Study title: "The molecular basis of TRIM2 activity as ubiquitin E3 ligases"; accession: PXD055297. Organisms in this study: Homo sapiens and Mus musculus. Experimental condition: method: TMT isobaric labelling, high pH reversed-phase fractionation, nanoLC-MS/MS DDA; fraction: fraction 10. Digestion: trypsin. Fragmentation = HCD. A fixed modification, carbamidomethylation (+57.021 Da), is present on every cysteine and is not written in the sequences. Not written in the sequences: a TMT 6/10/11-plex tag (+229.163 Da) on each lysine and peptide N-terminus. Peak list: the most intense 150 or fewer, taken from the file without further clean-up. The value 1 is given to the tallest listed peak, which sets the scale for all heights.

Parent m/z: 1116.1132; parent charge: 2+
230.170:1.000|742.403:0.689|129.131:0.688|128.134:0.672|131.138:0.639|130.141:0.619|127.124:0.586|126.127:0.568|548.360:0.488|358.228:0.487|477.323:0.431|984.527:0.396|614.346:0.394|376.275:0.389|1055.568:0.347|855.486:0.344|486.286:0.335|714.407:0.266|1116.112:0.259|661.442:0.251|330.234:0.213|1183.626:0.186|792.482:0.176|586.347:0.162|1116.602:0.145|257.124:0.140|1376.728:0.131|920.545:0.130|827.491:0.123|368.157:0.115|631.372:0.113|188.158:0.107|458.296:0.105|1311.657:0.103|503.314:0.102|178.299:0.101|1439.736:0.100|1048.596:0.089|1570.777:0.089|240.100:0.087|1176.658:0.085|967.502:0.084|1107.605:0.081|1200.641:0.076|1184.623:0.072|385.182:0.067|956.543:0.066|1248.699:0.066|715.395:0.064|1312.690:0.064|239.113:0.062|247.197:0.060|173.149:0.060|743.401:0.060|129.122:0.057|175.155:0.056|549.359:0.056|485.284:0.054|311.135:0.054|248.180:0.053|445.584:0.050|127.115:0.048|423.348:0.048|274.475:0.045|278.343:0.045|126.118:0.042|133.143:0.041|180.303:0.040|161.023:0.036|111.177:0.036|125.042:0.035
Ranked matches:
1. QQQQIEAQQQMLATK - 0.99
Modifications: only the fixed ones
Chemical formula: C89[13C]8H165N25[15N]2O30S
Theoretical neutral mass: 2230.2145 Da
Mass error: -1.2 ppm
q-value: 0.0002
Precursor neutral mass: 2230.212 Da
Residues the ladder does not order: none
Peak labels: 126.118 = reporter ion; 126.127 = reporter ion; 127.124 = reporter ion; 128.134 = reporter ion; 129.131 = reporter ion; 130.141 = reporter ion; 131.138 = reporter ion; 230.170 = intact tag; 257.124 = internal-QQ; 330.234 = a1; 358.228 = b1; 376.275 = y1; 385.182 = internal-QQQ; 458.296 = a2; 477.323 = y2; 486.286 = b2; 548.360 = y3; 549.359 = y3 13C; 586.347 = a3; 614.346 = b3; 661.442 = y4; 714.407 = a4; 742.403 = b4; 743.401 = b4 13C; 792.482 = y5; 827.491 = a5; 855.486 = b5; 920.545 = y6; 967.502 = b6-NH3; 984.527 = b6; 1048.596 = y7; 1055.568 = b7; 1107.605 = precursor-NH3(2+); 1116.112 = precursor(2+); 1176.658 = y8; 1183.626 = b8; 1184.623 = b8 13C; 1376.728 = y10; 1439.736 = b10; 1570.777 = b11